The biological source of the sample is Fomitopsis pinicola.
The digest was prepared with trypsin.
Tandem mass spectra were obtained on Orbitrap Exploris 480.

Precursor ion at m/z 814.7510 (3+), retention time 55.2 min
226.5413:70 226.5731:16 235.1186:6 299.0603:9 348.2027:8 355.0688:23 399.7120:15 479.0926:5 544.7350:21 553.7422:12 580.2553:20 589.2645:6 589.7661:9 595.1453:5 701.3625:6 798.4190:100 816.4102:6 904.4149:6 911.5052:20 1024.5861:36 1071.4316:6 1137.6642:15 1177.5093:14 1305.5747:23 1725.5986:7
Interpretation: HPIPGTDDADSAQIIIPQNQVGR
How sure: 0.90
Mods: none
Formula: C104H168N32O36
Protein: Rab GDP dissociation inhibitor (FOMPIDRAFT_1022074, S8G0J5)
Location: 315-337
Order not fixed by the main ion series: H1-P2, P4-A9, D10-S11, Q18-R23
Fragment assignments:
b2	235.12
b3	348.20
y7(2+)	399.71
b11-18(2+)	544.74
b11(2+)	553.74
b12-18(2+)	580.26
b12(2+)	589.26
b12(2+) iso1	589.77
y6	701.36
y7	798.42
b9	904.41
y8	911.51
y9	1024.59
y10	1137.66
b12	1177.51
b13	1305.57